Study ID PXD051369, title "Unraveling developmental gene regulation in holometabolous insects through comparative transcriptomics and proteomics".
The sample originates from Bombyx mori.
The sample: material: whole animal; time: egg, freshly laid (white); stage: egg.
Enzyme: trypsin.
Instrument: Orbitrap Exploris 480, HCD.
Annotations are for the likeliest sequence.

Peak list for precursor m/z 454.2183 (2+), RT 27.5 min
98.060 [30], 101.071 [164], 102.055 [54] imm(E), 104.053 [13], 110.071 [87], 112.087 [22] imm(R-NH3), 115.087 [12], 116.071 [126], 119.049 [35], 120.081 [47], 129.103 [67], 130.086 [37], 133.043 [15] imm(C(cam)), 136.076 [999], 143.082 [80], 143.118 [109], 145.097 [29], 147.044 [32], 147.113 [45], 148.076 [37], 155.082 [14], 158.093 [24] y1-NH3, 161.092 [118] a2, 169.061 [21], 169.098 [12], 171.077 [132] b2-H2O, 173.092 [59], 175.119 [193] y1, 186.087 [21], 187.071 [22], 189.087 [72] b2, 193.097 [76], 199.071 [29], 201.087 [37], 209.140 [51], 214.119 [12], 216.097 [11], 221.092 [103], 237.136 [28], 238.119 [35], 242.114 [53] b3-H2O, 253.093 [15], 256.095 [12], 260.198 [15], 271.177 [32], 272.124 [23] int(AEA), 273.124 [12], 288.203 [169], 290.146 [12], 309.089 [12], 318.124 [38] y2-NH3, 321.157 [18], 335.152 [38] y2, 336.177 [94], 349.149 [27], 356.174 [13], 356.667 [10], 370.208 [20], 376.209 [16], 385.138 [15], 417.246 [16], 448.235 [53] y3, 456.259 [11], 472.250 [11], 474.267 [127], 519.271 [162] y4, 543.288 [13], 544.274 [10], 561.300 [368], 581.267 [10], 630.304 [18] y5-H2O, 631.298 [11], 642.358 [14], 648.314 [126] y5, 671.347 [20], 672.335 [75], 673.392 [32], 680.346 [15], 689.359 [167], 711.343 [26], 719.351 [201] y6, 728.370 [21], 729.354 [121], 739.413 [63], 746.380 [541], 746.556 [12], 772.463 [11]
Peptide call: STAEAIC[Carbamidomethyl]R [0.99]
Error: -1.0 ppm
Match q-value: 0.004
Species: Bombyx mori
Order not shown by the fragments: S1-T2